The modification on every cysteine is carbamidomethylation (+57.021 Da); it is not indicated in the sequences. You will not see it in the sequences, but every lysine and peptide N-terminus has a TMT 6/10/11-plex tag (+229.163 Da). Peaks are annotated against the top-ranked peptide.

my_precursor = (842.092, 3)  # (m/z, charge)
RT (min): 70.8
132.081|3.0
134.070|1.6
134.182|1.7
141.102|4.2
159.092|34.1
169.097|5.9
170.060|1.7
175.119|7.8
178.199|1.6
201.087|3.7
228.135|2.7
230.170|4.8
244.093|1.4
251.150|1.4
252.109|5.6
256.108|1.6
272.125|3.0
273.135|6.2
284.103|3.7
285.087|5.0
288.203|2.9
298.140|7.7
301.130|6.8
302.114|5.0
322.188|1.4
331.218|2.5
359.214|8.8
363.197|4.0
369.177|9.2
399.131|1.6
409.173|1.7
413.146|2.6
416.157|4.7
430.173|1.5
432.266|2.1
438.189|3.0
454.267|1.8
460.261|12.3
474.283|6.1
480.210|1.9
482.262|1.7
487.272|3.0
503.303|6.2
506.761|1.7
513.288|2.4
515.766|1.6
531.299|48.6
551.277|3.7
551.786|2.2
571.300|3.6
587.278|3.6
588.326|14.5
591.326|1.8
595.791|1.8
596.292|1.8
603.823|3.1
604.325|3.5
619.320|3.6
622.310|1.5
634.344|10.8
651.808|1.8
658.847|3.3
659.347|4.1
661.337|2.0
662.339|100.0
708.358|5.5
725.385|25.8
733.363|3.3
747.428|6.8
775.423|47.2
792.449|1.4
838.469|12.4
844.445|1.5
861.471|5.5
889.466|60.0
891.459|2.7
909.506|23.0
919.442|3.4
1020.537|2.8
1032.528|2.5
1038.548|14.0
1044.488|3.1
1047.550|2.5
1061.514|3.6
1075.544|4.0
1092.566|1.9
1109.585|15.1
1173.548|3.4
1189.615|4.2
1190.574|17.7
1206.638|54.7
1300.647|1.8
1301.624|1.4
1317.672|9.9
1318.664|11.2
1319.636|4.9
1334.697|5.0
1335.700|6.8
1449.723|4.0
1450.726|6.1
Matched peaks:
internal PA-CO 141.102
immonium W 159.092
internal PA 169.097
y1 175.119
internal AE 201.087
internal IN 228.135
cleaved tag 230.170
internal DQ 244.093
internal IH 251.150
internal HN 252.109
internal AEA 272.125
internal NW-CO 273.135
y2 288.203
internal PAE 298.140
internal NW 301.130
internal WD 302.114
internal AIH 322.188
a1 331.218
b1 359.214
y5 2+ 363.197
internal PAEA 369.177
internal NWD 416.157
internal WDQ 430.173
a2 432.266
internal HNW 438.189
b2 460.261
y3 474.283
internal PAEAI 482.262
a3 503.303
b3-H2O 513.288
b3 531.299
y4-NH3 571.300
y4 588.326
y10 2+ 603.823
y10 2+ isotope 604.325
internal PAEAIH 619.320
a4 634.344
y11-H2O 2+ 658.847
y11-H2O 2+ isotope 659.347
b4 662.339
y5-NH3 708.358
y5 725.385
a5 747.428
b5 775.423
y6 838.469
a6 861.471
b6 889.466
y7 909.506
y8-H2O 1020.537
y8 1038.548
a7 1047.550
b7 1075.544
y9-NH3 1092.566
y9 1109.585
b8-NH3 1173.548
y10-NH3 1189.615
b8 1190.574
y10 1206.638
y11-NH3 1317.672
y11-NH3 isotope 1318.664
y11 1334.697
y11 isotope 1335.700
y12 1449.723
y12 isotope 1450.726
Leading candidate: ETAMINWDQPAEAIHNWIR - 0.99
Modifications: only the fixed ones; Formula: C110[13C]4H171N30[15N]O32S; Bonds covered: 18 of 18; Source protein: Cytosolic 10-formyltetrahydrofolate dehydrogenase (Aldh1l1, Q8R0Y6); Location: 207-225

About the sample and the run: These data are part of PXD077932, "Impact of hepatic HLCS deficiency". The sample material stems from Mus musculus. The sample: run type: fraction series; material: liver; genotype: Hlcs floxed; time: 24 h fasted; tmt mix: eGFP-injected control and iCre-injected Hlcs liver knockout; fraction: 5. Enzyme: trypsin. For these measurements the instrument was Orbitrap Fusion Lumos and fragmentation was done by HCD.